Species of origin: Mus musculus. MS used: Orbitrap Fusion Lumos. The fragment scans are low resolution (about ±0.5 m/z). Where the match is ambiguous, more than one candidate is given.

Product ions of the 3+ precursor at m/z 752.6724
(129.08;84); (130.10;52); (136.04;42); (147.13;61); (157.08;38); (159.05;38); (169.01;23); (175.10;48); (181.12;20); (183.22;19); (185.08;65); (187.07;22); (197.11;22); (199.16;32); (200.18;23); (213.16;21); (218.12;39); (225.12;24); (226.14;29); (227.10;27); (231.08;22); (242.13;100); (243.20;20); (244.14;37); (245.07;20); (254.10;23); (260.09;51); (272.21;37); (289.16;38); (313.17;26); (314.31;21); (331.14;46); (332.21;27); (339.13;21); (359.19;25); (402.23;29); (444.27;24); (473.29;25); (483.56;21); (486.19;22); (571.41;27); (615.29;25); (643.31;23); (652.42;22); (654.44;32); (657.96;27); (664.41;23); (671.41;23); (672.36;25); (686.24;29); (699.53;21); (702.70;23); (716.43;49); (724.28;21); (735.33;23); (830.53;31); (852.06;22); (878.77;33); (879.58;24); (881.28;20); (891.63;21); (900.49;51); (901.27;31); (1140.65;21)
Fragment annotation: 147.13 (y_1+); 218.12 (y_2+); 289.16 (y_3+); 402.23 (y_4+); 473.29 (y_5+); 615.29 (y_7+); 716.43 (y_8+); 1140.65 (y_12+); 657.96 (y_14++); 830.53 (y_17++); 260.09 (b_3+); 359.19 (b_4+); 129.08 (y_1-H2O+); 900.49 (y_19-H3PO4++); 185.08 (b_2-H2O+); 878.77 (b_19-H3PO4++); 175.10 (a_2+)
Assignment: DSGVAS(+79.97)TEDSSSSHITAAALAAK (confidence 60%) or DSGVAST(+79.97)EDSSSSHITAAALAAK (confidence 15%) or DSGVASTEDSS(+79.97)SSHITAAALAAK (confidence 10%)
The peaks do not settle the modification site.
Protein match: Gephyrin (Gphn, Q8BUV3); Measured neutral mass: 2254.995 Da